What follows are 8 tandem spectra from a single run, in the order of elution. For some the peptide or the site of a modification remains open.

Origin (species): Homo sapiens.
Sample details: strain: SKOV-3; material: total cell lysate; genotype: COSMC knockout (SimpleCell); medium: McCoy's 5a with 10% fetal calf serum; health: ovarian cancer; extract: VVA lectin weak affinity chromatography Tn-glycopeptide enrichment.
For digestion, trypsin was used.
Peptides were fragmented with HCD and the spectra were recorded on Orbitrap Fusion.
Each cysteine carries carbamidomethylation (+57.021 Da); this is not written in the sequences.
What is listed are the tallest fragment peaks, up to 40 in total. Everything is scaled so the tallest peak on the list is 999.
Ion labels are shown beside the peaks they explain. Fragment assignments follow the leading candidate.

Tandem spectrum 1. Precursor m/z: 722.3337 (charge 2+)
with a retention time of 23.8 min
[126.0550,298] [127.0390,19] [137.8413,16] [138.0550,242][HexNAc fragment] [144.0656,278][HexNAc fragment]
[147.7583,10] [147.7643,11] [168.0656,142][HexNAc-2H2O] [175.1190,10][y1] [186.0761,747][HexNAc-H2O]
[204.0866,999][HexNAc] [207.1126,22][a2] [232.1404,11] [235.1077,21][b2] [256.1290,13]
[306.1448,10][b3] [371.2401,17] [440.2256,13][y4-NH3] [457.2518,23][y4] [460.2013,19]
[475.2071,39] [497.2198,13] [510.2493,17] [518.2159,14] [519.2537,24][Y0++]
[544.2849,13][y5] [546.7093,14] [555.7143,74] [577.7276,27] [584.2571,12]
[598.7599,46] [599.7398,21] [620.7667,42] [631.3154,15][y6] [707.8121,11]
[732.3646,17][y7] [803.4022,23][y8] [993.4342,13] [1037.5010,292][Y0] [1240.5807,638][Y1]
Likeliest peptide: AYATSSPGQR plus O-linked sugar of composition HexNAc2 (+406.159 Da), site not determined 90%
Neutral mass: 1442.653 Da

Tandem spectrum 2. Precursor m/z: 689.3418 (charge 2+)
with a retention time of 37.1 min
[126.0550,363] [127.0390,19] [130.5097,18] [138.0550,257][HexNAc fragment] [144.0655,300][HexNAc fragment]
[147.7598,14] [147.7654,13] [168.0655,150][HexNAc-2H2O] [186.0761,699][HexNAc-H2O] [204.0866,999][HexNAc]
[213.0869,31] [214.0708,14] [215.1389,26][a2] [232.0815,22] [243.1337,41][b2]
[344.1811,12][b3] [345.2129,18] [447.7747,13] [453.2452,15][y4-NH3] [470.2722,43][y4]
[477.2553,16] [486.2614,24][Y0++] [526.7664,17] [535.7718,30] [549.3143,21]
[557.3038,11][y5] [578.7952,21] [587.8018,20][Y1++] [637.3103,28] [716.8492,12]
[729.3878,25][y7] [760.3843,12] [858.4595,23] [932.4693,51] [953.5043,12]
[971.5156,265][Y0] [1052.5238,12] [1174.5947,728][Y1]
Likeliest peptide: LETASPPTR + O-linked sugar of composition HexNAc2 (+406.159 Da) (site open) 90%
Neutral mass: 1376.669 Da

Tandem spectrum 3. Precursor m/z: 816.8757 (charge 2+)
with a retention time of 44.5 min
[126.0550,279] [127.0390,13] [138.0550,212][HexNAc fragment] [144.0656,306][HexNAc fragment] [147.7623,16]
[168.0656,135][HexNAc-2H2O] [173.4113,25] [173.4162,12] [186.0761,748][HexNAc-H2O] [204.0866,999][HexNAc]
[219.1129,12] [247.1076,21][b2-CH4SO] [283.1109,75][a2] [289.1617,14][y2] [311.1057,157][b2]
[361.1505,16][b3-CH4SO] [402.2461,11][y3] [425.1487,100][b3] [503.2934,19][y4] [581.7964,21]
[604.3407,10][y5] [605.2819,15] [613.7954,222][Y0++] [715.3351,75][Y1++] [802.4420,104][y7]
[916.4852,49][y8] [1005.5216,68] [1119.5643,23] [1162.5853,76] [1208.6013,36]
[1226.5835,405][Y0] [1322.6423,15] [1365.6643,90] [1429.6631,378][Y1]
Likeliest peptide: M[Oxidation]YNPTTTLNR + O-linked sugar of composition HexNAc2 (+406.159 Da) (site open) 90%
Neutral mass: 1631.737 Da

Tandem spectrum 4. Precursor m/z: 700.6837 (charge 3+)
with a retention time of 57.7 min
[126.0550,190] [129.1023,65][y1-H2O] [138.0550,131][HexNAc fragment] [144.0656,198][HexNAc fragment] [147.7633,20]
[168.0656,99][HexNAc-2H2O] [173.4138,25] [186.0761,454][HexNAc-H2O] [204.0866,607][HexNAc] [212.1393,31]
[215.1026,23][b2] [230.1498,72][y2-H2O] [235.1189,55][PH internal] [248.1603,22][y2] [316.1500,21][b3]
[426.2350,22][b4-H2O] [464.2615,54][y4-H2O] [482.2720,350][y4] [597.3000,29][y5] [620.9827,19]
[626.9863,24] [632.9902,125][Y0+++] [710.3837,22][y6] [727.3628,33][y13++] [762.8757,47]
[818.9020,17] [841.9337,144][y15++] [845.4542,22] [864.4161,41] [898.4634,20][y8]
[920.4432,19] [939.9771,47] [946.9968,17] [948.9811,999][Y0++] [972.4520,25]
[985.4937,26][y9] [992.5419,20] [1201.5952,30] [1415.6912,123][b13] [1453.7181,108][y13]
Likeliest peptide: VDTKPLEESSTLDPHTK plus O-linked sugar of composition HexNAc1 (+203.079 Da), site not determined 90%
Neutral mass: 2099.029 Da

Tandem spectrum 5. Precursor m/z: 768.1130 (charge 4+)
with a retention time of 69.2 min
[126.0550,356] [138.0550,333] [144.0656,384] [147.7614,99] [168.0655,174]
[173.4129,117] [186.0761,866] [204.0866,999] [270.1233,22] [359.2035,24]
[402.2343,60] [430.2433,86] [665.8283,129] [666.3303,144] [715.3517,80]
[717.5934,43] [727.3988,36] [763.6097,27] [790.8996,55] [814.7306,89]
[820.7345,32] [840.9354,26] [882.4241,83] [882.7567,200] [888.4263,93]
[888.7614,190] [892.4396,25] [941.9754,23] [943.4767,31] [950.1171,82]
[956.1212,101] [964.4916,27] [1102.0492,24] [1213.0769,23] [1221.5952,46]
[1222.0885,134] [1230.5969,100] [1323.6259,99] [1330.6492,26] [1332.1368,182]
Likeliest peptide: no peptide assigned
Neutral mass: 3068.423 Da

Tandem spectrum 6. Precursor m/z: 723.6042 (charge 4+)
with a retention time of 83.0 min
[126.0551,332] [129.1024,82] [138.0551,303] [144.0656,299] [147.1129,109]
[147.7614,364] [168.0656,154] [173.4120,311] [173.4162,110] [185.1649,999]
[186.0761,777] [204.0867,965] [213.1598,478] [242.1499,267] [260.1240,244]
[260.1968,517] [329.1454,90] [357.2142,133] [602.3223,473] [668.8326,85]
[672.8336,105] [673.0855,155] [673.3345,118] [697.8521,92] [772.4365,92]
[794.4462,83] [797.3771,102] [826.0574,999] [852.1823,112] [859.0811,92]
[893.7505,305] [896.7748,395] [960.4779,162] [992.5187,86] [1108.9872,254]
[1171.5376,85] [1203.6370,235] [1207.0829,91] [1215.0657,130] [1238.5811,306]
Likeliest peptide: no reliable match
Neutral mass: 2890.388 Da

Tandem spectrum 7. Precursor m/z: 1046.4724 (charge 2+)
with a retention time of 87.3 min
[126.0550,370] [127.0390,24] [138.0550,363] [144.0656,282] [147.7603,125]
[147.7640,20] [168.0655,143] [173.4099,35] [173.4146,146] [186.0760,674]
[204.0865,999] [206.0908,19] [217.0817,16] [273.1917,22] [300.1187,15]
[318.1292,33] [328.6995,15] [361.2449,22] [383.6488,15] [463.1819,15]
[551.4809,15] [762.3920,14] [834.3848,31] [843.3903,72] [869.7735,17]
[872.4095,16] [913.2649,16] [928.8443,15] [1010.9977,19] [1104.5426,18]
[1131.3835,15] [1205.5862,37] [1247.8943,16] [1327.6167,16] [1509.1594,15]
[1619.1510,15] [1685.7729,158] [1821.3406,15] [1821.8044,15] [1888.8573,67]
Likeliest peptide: no peptide assigned
Neutral mass: 2090.930 Da

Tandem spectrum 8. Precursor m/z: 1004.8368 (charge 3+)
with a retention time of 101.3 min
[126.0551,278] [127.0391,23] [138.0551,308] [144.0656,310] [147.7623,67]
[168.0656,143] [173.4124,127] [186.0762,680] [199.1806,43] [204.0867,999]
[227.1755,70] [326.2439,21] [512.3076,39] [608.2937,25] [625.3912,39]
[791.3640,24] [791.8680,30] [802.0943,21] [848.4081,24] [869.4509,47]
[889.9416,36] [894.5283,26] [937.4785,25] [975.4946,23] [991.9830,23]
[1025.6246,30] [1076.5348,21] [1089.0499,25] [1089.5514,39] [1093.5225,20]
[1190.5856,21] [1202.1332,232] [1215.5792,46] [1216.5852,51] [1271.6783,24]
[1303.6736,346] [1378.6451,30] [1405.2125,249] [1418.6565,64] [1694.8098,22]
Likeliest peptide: none found
Neutral mass: 3011.489 Da